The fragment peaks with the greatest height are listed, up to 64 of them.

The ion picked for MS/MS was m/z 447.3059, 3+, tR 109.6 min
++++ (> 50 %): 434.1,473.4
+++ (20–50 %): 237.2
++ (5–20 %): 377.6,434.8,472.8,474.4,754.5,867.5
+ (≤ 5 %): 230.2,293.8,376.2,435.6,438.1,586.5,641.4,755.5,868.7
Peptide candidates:
#1 [Acetyl]-LQLK[TMT6plex]IPK[TMT6plex] (near certain, 99%)
Chemical formula: C58[13C]8H116N12[15N]2O14; Error: -3.4 ppm; Matched intensity: 91%; Bonds covered: 4 of 6; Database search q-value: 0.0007; Protein match: RNA helicase (DDX41, A0A671VLJ9); Residues: 2-8; Residues whose order the peaks leave open: L1-L3
Labelled peaks:
- b5++, 434.1
- y2+, 473.4
- y2++, 237.2
- b4+, 754.5
- b5+, 867.5
- y4++, 472.8
- y2+ 13C, 474.4
- b4++, 377.6
- b4+ 13C, 755.5
- y3+, 586.5
- y3++, 293.8
- y1+, 376.2

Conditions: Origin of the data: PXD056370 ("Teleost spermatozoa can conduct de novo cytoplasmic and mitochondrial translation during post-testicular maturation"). The analysed material came from Sparus aurata. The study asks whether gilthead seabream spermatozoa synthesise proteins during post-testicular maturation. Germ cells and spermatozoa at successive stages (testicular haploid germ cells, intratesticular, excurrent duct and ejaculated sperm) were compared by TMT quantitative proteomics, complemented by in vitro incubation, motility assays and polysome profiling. Enzyme used for proteolysis: trypsin. The experiment used CID for fragmentation. MS2 resolution: low (0.5 m/z tolerance).